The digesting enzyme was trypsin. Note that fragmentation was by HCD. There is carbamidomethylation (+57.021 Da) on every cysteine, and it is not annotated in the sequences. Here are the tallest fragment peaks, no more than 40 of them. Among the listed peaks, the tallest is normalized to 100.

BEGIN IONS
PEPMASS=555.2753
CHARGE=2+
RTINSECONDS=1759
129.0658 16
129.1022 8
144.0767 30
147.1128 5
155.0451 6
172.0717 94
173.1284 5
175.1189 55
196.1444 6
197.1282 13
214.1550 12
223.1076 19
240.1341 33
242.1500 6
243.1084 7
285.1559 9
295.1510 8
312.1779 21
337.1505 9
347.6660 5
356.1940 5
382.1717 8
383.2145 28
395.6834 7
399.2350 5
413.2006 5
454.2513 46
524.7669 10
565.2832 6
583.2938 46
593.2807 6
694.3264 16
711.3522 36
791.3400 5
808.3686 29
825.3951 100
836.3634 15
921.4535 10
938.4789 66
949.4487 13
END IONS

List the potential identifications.
(carb)-QINQEAAHR 99%

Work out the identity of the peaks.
{"y7": 825.3951, "b1": 172.0717, "y8": 938.4789, "y1": 175.1189, "y4": 454.2513, "y5": 583.2938, "y6": 711.3522, "a1": 144.0767, "y7-NH3": 808.3686, "y3": 383.2145, "y2": 312.1779, "y6-NH3": 694.3264, "y8-NH3": 921.4535, "b2": 285.1559, "b3-NH3": 382.1717, "y2-NH3": 295.1510, "int NQ": 243.1084, "y5-H2O": 565.2832, "int INQ": 356.1940, "y7++": 413.2006, "y6-NH3++": 347.6660}